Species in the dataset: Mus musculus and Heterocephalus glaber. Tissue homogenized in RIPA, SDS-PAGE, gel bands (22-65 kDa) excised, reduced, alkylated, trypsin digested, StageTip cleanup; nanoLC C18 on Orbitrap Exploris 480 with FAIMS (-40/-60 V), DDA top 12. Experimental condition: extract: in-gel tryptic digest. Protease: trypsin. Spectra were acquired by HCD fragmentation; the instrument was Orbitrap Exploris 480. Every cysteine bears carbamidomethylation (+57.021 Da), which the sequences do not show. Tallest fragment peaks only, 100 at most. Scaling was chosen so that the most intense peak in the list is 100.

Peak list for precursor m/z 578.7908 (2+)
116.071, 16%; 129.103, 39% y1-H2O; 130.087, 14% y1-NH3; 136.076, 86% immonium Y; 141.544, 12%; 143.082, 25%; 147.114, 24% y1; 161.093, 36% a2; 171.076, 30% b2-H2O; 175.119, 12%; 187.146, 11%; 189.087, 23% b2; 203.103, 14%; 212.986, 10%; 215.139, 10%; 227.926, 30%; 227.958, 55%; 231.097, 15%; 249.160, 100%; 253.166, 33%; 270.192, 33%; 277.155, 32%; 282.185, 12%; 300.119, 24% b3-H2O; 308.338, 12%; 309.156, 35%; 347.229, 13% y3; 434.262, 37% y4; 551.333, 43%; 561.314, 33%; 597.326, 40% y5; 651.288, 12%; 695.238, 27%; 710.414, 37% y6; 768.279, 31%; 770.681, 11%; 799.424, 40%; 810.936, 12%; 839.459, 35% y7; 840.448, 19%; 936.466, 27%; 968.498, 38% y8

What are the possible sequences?
STEELYSSLK - firm

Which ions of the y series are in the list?
y1, y3, y4, y5, y6, y7 and y8.

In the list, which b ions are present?
b2.

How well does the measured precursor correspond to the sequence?
The calculated m/z is 578.7902, so the error is +1.0 ppm.

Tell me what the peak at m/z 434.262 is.
The ion y4 gives the peak at m/z 434.262; it corresponds to the last 4 residues (SSLK), charge 1+.